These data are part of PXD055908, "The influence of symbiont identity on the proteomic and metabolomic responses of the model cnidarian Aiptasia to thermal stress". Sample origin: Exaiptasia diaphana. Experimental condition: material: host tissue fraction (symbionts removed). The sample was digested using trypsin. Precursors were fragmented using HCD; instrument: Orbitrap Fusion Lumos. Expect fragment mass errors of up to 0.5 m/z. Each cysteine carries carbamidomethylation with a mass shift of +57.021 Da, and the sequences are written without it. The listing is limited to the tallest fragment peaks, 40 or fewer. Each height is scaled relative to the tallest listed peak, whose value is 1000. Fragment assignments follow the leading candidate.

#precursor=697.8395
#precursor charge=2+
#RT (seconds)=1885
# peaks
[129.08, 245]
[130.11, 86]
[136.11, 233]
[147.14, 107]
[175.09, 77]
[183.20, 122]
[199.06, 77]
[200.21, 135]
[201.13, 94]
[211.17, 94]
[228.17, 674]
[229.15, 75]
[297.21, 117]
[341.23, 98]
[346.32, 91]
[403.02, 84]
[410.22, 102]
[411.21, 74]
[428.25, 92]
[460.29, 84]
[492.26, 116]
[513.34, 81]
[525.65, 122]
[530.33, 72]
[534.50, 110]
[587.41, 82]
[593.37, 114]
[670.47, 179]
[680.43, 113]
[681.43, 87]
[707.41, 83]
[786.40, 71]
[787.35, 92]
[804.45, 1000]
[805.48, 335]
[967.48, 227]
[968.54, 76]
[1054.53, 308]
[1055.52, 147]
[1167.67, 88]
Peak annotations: 147.14 = y(1) +K | 492.26 = y(4) +GCQ | 593.37 = y(5) +T | 707.41 = y(6) +N | 804.45 = y(7) +P | 403.02 = y(7)²⁺ | 967.48 = y(8) +Y | 1054.53 = y(9) +S | 1167.67 = y(10) +I | 228.17 = b(2) +LN | 341.23 = b(3) +I | 428.25 = b(4) +S | 129.08 = y(1)-H2O | 786.40 = y(7)-H2O | 787.35 = y(7)-NH3 | 211.17 = b(2)-NH3 | 410.22 = b(4)-H2O | 670.47 = b(6)-H2O | 200.21 = a(2) | 136.11 = immonium Y | 805.48 = y(7) M+1 | 968.54 = y(8) M+1 | 1055.52 = y(9) M+1
Interpretation: LNISYPNTGCQK, probability 0.99
Chemical formula: C59H95N17O20S
Calculated monoisotopic mass: 1393.6660 Da
Explained intensity: 75%
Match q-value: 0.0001
Taxon: Exaiptasia diaphana
Precursor neutral mass: 1393.664 Da